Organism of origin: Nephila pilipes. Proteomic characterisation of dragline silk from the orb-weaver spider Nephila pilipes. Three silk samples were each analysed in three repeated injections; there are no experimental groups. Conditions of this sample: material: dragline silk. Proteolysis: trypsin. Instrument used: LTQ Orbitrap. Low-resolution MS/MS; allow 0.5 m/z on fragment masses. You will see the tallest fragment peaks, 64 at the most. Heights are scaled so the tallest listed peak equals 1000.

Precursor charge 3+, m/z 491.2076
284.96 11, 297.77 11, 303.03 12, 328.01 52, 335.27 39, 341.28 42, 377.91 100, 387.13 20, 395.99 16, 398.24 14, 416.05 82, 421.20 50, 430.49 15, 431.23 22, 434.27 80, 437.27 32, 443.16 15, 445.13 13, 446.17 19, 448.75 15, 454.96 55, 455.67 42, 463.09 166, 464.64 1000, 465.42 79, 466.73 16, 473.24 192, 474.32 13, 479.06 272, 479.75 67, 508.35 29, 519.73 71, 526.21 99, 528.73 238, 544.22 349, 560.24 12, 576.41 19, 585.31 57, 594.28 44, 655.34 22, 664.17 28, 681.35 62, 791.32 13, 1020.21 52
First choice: GSSALQSC[+57.0215]SC[+57.0215]VC[+57.0215]R - 0.99
PTMs: carbamidomethylation on C8, carbamidomethylation on C10 and carbamidomethylation on C12; Chemical formula: C54H94N20O22S3; Monoisotopic mass: 1470.6014 Da; Precursor error: -0.3 ppm; Explained intensity: 61%; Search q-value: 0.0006; Protein: Spider venom protein (NPIL_327901, A0A8X6UKS0); Residues: 129-141; Protein's organism: Nephila pilipes; Neutral mass: 1470.601 Da; Order not fixed by the main ion series: G1-A4, C12-R13
Labelled peaks: [(464.64, "y7++"), (544.22, "b6+"), (528.73, "y8++"), (526.21, "b6-H2O+"), (416.05, "b5+"), (434.27, "y3+"), (681.35, "y5+"), (585.31, "y9++"), (421.20, "y6++"), (594.28, "y4+"), (455.67, "y7-H2O++"), (341.28, "y5++"), (335.27, "y2+"), (655.34, "y11-H2O++"), (791.32, "b8+")]